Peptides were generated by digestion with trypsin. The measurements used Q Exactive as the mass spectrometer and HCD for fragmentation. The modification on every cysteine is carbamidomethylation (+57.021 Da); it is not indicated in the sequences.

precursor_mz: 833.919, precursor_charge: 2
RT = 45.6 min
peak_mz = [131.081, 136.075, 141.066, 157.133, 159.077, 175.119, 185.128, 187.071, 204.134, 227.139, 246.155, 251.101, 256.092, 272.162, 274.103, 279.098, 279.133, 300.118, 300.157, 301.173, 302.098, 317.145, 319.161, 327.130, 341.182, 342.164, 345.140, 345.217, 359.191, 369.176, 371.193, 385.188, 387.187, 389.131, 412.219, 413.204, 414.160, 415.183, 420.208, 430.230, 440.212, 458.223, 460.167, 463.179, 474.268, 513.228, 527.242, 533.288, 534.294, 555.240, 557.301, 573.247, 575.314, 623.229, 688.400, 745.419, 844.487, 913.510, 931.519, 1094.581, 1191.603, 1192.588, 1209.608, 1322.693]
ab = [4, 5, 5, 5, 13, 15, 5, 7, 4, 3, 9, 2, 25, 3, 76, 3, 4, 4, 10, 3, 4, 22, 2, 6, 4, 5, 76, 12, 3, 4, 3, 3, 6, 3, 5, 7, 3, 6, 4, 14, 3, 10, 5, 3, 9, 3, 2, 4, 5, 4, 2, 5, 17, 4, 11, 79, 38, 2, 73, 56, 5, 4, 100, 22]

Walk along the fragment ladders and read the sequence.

The 2+ precursor at m/z 833.919 corresponds to a neutral mass of 1665.823 Da.

y ladder from the C-terminus, baseline water + proton = 19.018:
y1 175.119: +156.101 = R
y2 246.155: +71.036 = A
y4 474.268: +228.113 = perhaps D + L/I, or E + V, or M + P (order unknown)
y5 575.314: +101.046 = T
y6 688.400: +113.086 = L/I
y7 745.419: +57.019 = G
y8 844.487: +99.068 = V
y9 931.519: +87.032 = S
y10 1094.581: +163.062 = Y
y11 1209.608: +115.027 = D
y12 1322.693: +113.085 = L/I
Subtract the last y ion from the whole peptide (MH+): 344.14 = a stretch of undetermined residues

b ions: N-terminus first, starting mass one proton (1.007):
b2 159.077: +158.070 = perhaps A + S, or G + T (order unknown)
b3 274.103: +115.026 = D
b4 345.140: +71.037 = A
b5 458.223: +113.083 = L/I
b6 573.247: +115.024 = D

That gives [158.070 Da]DALDYSVGLT[228.113 Da]AR; these steps do not settle the rest. Read L as L or I.

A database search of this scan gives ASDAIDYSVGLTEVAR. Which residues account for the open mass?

158.070: AS, 158.069 by calculation
228.113: EV, 228.111 by calculation
The whole peptide comes to 1665.821 Da, against 1665.823 measured.

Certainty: confident
Assignments:
a2	131.081
imm. Y	136.075
b2-H2O	141.066
AI-CO internal	157.133
b2	159.077
y1	175.119
AI internal	185.128
DA internal	187.071
y2	246.155
YS internal	251.101
b3-H2O	256.092
GLT internal	272.162
b3	274.103
DY internal	279.098
DAI internal	300.157
a4	317.145
b4-H2O	327.130
b4	345.140
SDAI internal	387.187
DAID internal	415.183
a5	430.230
b5-H2O	440.212
b5	458.223
y4	474.268
b6-H2O	555.240
y5-H2O	557.301
b6	573.247
y5	575.314
y6	688.400
y7	745.419
y8	844.487
y9-H2O	913.510
y9	931.519
y10	1094.581
y11-H2O	1191.603
y11-NH3	1192.588
y11	1209.608
y12	1322.693